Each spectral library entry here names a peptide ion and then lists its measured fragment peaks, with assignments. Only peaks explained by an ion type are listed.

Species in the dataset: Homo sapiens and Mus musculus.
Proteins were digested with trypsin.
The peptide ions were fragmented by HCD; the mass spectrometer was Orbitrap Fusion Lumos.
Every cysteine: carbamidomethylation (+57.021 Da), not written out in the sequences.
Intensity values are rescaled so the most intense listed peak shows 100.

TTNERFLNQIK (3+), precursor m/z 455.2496
- 581.322[100] y(9)++
- 631.846[76] y(10)++
- 175.108[29] a(2)
- 147.113[28] y(1)
- 260.197[24] y(2)
- 524.301[14] y(8)++
- 502.299[13] y(4)
- 572.810[13] y(9)-NH3++
- 203.103[13] b(2)
- 623.336[12] y(10)-NH3++
- 622.841[8] y(10)-H2O++
- 459.780[5] y(7)++
- 185.092[5] b(2)-H2O
- 243.109[5] internal-NQ
- 762.450[4] y(6)
- 371.229[4] y(3)-NH3
- 242.187[3] y(2)-H2O
- 615.382[3] y(5)
Estimated probability: 99%

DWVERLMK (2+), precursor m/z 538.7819
- 775.449[100] y(6)
- 274.119[52] a(2)
- 676.381[46] y(5)
- 302.114[36] b(2)
- 481.268[30] y(7)++
- 930.449[27] b(7)
- 799.409[18] b(6)
- 147.113[14] y(1)
- 686.326[11] b(5)
- 284.103[11] b(2)-H2O
- 547.339[11] y(4)
- 278.154[9] y(2)
- 902.455[8] a(7)
- 388.229[7] y(6)++
- 758.424[6] y(6)-NH3
- 472.755[6] y(7)-NH3++
- 530.270[6] p-NH3++
- 757.438[6] y(6)-H2O
- 771.415[5] a(6)
- 658.371[5] y(5)-H2O
- 529.777[4] p-H2O++
- 159.092[3] Imm-W
- 401.182[3] b(3)
- 659.356[3] y(5)-NH3
- 391.238[3] y(3)
- 343.667[3] b(5)++
- 258.160[2] internal-WV-CO
- 385.219[2] internal-VER
- 400.209[1] b(6)++
- 286.153[1] internal-WV
- 912.438[1] b(7)-H2O
- 229.118[1] internal-VE
- 260.143[1] y(2)-H2O
Estimated probability: 99%

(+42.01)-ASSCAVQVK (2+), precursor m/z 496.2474
- 704.376[100] y(6)
- 544.346[86] y(5)
- 147.113[66] y(1)
- 473.309[48] y(4)
- 791.408[46] y(7)
- 374.240[35] y(3)
- 878.440[33] y(8)
- 352.692[32] y(6)++
- 201.087[32] b(2)
- 173.092[28] a(2)
- 246.181[26] y(2)
- 270.109[25] b(3)-H2O
- 357.214[22] y(3)-NH3
- 396.208[15] y(7)++
- 183.077[15] b(2)-H2O
- 175.071[15] internal-SS
- 288.119[14] b(3)
- 356.229[14] y(3)-H2O
- 430.719[13] y(8)-H2O++
- 248.070[12] internal-SC
- 299.172[12] internal-AVQ
Estimated probability: 99%